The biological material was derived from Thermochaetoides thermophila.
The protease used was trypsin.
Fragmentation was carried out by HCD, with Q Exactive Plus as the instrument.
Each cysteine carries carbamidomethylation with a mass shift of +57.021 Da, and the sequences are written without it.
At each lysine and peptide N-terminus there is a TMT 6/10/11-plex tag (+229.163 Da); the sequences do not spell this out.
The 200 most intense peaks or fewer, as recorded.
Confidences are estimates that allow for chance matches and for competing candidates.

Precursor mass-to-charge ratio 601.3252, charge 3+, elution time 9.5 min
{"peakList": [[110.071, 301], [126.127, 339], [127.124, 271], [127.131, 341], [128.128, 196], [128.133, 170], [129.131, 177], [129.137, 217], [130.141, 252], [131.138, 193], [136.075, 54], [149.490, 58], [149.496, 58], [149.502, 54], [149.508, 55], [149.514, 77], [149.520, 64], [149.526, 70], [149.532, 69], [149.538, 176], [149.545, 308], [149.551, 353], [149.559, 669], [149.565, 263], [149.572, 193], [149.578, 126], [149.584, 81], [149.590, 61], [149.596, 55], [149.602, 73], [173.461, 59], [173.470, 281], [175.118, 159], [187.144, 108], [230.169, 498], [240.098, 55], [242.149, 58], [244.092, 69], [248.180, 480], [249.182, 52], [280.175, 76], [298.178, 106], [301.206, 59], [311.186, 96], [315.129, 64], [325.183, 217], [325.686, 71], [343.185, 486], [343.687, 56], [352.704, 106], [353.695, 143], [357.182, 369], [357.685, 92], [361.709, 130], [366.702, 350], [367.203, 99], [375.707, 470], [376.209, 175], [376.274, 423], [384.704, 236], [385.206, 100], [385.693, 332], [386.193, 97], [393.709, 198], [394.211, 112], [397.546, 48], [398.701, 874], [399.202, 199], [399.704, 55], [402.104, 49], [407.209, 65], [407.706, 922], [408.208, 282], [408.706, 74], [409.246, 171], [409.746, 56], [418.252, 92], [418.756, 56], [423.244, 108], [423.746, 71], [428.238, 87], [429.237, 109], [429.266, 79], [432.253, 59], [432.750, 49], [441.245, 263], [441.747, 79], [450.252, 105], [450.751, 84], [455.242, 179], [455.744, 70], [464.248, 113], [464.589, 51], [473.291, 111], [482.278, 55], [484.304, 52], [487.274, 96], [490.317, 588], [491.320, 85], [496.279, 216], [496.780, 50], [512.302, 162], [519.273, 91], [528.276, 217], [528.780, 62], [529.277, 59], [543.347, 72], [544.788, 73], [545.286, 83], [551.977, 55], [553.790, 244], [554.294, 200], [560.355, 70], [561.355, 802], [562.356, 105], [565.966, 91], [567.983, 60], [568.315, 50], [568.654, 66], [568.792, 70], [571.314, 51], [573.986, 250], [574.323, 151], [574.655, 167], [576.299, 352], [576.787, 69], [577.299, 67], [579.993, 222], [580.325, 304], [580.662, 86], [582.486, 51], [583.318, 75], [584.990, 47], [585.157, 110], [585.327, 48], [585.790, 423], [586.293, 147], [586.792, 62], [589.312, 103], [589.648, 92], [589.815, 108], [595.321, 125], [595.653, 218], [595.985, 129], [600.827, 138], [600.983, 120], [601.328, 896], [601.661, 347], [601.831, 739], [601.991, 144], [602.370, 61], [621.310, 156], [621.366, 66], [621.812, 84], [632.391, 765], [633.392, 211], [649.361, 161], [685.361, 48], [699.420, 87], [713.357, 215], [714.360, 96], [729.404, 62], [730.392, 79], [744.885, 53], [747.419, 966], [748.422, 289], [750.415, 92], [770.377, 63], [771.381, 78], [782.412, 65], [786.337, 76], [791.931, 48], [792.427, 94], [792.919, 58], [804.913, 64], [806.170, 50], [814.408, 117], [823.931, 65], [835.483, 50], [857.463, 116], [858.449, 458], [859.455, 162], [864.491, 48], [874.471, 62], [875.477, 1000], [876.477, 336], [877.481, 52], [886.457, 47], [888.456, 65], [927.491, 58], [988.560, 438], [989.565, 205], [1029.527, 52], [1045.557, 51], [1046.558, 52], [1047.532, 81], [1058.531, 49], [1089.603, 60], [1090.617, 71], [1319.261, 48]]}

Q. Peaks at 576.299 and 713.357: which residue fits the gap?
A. The separation is 137.058, consistent with histidine (H) at residue mass 137.059.

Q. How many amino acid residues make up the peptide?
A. Residue count: 12.

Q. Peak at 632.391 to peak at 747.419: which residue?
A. The step is 115.028; aspartate (D) has residue mass 115.027 and matches it.

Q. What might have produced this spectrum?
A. AQM[Oxidation]HTIQDAANK
Certainty: confident, 99%

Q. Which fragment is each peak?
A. 110.071 immonium H | 126.127 reporter | 127.124 reporter | 127.131 reporter | 128.128 reporter | 128.133 reporter | 129.131 reporter | 129.137 reporter | 130.141 reporter | 131.138 reporter | 230.169 whole tag | 242.149 internal IQ | 244.092 internal QD | 301.206 b1 | 315.129 internal QDA | 357.182 b4^2 | 357.685 b4^2 13C | 376.274 y1 | 398.701 b5-H2O^2 | 399.202 b5-H2O^2 13C | 399.704 b5-H2O^2 13C2 | 407.706 b5^2 | 408.208 b5^2 13C | 408.706 b5^2 13C2 | 429.237 y6-H2O^2 | 429.266 b2 | 455.242 b6-H2O^2 | 455.744 b6-H2O^2 13C | 464.248 b6^2 | 473.291 y2-NH3 | 490.317 y2 | 491.320 y2 13C | 512.302 b3-CH4SO | 519.273 b7-H2O^2 | 528.276 b7^2 | 528.780 b7^2 13C | 529.277 b7^2 13C2 | 543.347 y3-H2O | 561.355 y3 | 562.356 y3 13C | 576.299 b3 | 576.787 b8-H2O^2 | 577.299 b3 13C | 579.993 precursor-CH4SO^3 | 580.325 precursor-CH4SO^3 13C | 580.662 precursor-CH4SO^3 13C2 | 585.790 b8^2 | 586.293 b8^2 13C | 586.792 b8^2 13C2 | 595.321 precursor-H2O^3 | 595.653 precursor-NH3^3 | 595.985 precursor-NH3^3 13C | 601.328 precursor^3 | 601.661 precursor^3 13C | 601.991 precursor^3 13C2 | 621.310 b9^2 | 621.812 b9^2 13C | 632.391 y4 | 633.392 y4 13C | 649.361 b4-CH4SO | 685.361 a4 | 713.357 b4 | 714.360 b4 13C | 729.404 y5-H2O | 730.392 y5-NH3 | 747.419 y5 | 748.422 y5 13C | 814.408 b5 | 857.463 y6-H2O | 858.449 y6-NH3 | 859.455 y6-NH3 13C | 875.477 y6 | 876.477 y6 13C | 877.481 y6 13C2 | 927.491 b6 | 988.560 y7 | 989.565 y7 13C | 1089.603 y8